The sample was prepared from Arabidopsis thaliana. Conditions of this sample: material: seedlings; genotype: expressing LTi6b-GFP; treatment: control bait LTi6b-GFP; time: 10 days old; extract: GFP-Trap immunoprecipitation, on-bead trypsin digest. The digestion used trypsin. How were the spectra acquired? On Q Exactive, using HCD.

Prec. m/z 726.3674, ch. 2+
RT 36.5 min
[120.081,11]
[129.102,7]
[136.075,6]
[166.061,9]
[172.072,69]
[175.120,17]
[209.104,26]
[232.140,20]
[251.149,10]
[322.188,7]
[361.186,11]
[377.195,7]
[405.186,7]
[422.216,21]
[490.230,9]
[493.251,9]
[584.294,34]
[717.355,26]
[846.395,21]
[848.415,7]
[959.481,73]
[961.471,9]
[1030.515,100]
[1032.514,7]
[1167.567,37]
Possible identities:
#1 (+43.01)-QIHALENIEEGR [85%]
Formula: C60H98N20O22 | Monoisotopic mass: 1450.7165 Da | Mass error: +2.6 ppm | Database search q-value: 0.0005 | Precursor neutral mass: 1450.720 Da | Residues whose order the peaks leave open: N7-I8
Fragment matches: b(1) = 172.072; y(1) = 175.120; int HA = 209.104; y(2) = 232.140; int IH = 251.149; int IHA = 322.188; y(3) = 361.186; b(3)-NH3 = 405.186; b(3) = 422.216; y(4) = 490.230; b(4) = 493.251; y(10) 2+ = 584.294; y(6) = 717.355; y(7) = 846.395; y(8) = 959.481; y(9) = 1030.515; y(10) = 1167.567